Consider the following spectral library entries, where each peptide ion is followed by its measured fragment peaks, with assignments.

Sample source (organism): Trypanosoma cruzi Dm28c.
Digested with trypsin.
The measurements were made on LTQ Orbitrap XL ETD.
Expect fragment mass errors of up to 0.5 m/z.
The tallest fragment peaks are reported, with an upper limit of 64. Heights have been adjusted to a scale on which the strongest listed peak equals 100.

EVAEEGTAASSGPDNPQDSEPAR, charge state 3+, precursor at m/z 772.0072
343.17 43 y3
450.35 31 y8++
472.28 13 y4
559.26 30 y5
613.39 48 y11++
640.27 11
641.63 37 y12++
642.33 20
660.42 11
674.35 28 y6
675.35 15 y6 isotope
676.35 21
680.34 14
681.43 12
683.56 17
685.50 44 y13++
686.39 14
698.30 19 b7-H2O
703.40 12
708.35 12 b15++
714.55 14
716.40 12 b7
718.52 43
719.45 27
720.50 33
723.77 25
724.90 26
726.37 21
727.38 29
728.92 100 y14++
730.03 20
731.35 14
732.48 13
736.38 20
737.42 23
738.29 15
740.62 13
741.62 22
742.44 16
743.64 14
787.29 11 b8
791.50 20
799.99 25 y16++
840.41 17 b9-H2O
858.31 28 b9
859.39 16 b9 isotope
860.60 11
861.47 14
870.54 16
879.19 31 y18++
899.40 53 y8
900.41 23 y8 isotope
922.21 12 b19++
927.57 13
943.59 23 y19++
944.51 11
945.42 15 b10
969.40 13
977.63 13
996.52 13
1014.41 13 b11-H2O
1071.30 16
1415.66 12 b15
1416.64 11 b15 isotope
Probability correct: 99%

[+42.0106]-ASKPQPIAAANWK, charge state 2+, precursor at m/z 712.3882
216.07 4
226.13 3
311.18 8 b3-H2O
333.17 3 y2
408.32 4
430.28 3 y3-NH3
447.25 3 y3
454.04 2
490.56 3
518.27 6 y4
519.31 4
524.65 2
536.20 3 b5-H2O
548.48 5
554.34 4 b5
589.35 7 y5
590.42 3 y5 isotope
602.45 13
603.66 2
612.47 11 y11++
629.49 3
632.88 3
636.47 3
639.47 3
646.96 2
648.22 4
649.31 3
655.84 8 y12++
656.47 5
658.25 4
659.47 3
660.34 8 y6
661.33 6
663.22 4
666.37 3
667.53 3
668.47 4
672.58 2
673.81 4
676.29 4
677.28 3
679.16 3
682.35 4
683.09 3
686.18 3
746.31 2
792.11 2
835.57 4 b8
853.47 3 y8-NH3
863.31 3
864.41 2
870.43 42 y8
871.46 16 y8 isotope
872.43 3
877.91 3
906.55 2 b9
981.39 6
1074.55 2 b11-NH3
1078.58 7 y10-NH3
1091.61 6 b11
1092.58 3 b11 isotope
1095.52 100 y10
1096.52 52 y10 isotope
1097.58 7
Probability correct: 99%

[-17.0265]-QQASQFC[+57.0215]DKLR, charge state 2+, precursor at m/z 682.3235
240.18 9 b2
277.17 9
287.14 8
288.28 8 y2
311.22 14 b3
374.23 10
390.29 19
391.20 8
398.25 7 b4
416.42 35 y3
417.50 8 y3 isotope
419.85 9 y6++
441.21 10
458.23 10
459.23 8
468.16 9
475.33 21
483.45 8
486.20 12
500.25 9
503.30 7
508.30 10 b5-H2O
509.47 13
510.36 11
514.34 11 y4-NH3
519.23 7
526.30 20 b5
527.37 27 y8++
528.27 100
529.40 13
530.27 8
531.49 16 y4
544.46 28
546.23 8
562.60 27
563.38 23
565.38 7
595.15 25
596.21 12
597.26 8
600.39 8
610.45 8
615.66 14
618.38 8
623.35 9
629.51 8
636.19 9
637.17 15
638.35 10
646.41 8
647.38 9
651.98 9
654.25 13
691.47 28 y5
692.47 7 y5 isotope
762.53 11
838.51 66 y6
839.44 19 y6 isotope
861.57 16
862.54 7
865.95 11
966.45 14 y7
974.63 7
1053.60 9 y8
Probability correct: 99%

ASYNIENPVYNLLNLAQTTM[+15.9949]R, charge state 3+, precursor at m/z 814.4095
460.22 19
504.28 14
524.29 33 y4
531.32 15 b5-H2O
532.35 18 y9++ or b5-NH3
549.28 35 b5
587.41 15
622.35 13
634.35 16 y5-H2O
652.35 72 y5
659.45 14
661.41 16 b6-NH3
678.34 22 b6
688.57 11
689.94 33 b12++
700.57 23
701.51 16
705.47 12 y6-H2O
719.34 12
723.40 100 y6
724.44 39 y6 isotope
727.51 12 y12++
746.24 11
750.48 15
768.25 14
774.25 21
775.29 41 b7-NH3
778.57 26
779.50 17
781.08 24
783.00 29
786.46 12
830.39 17
836.50 30 y7
860.24 70 b15++
873.82 17
882.58 42 y15++
886.71 11 b16-H2O++
895.43 11 b16++
927.66 20
928.63 13
929.59 20
938.24 44 y16-H2O++
947.30 72 y16++
950.44 73 y8
951.38 46 y8 isotope
960.12 12
963.88 15
970.19 11
986.48 15
988.52 15 b9
995.32 14
1003.54 21 y17++
1010.40 12 b18++
1041.67 17
1050.42 11
1051.82 13 y18-H2O++ or b19-H2O++
1063.51 28 y9
1170.64 20
1241.71 12
1378.60 17 b12
1491.81 13 b13
1948.42 17
1962.99 14
Probability correct: 99%